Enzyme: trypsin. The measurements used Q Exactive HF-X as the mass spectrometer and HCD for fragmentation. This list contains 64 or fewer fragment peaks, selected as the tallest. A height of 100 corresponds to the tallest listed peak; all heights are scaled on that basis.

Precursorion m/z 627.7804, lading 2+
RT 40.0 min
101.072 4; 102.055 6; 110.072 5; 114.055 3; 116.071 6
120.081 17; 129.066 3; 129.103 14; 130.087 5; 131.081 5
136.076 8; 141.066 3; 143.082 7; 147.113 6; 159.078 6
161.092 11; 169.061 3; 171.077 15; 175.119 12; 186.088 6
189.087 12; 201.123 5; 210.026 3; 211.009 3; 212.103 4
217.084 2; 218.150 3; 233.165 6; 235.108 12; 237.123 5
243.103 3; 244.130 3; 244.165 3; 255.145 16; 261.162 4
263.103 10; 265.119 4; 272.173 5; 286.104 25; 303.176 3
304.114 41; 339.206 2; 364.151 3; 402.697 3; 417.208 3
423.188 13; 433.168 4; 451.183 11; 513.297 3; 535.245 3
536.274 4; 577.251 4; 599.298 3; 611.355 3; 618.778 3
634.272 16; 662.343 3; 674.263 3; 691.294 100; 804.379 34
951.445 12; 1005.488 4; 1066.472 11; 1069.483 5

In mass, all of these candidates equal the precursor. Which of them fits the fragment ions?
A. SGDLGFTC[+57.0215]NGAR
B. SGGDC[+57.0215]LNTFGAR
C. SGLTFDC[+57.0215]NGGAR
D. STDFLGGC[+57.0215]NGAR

Choice D (STDFLGGC[+57.0215]NGAR). How many b and y ions does each candidate match? 3 for A, 2 for B, 3 for C and 12 for D.

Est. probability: 99%
Assignments:
* 175.119 = y1
* 303.176 = y3
* 577.251 = y5
* 634.272 = y6
* 691.294 = y7
* 804.379 = y8
* 402.697 = y8 2+
* 951.445 = y9
* 1066.472 = y10
* 189.087 = b2
* 304.114 = b3
* 451.183 = b4
* 674.263 = y7-NH3
* 171.077 = b2-H2O
* 286.104 = b3-H2O
* 433.168 = b4-H2O
* 161.092 = a2
* 423.188 = a4
* 618.778 = prec-H2O 2+
* 101.072 = GA-CO internal
* 129.066 = GA internal
* 217.084 = TD internal
* 233.165 = FL-CO internal
* 235.108 = DF-CO internal
* 261.162 = FL internal
* 263.103 = DF internal
* 364.151 = TDF internal
* 120.081 = Imm-F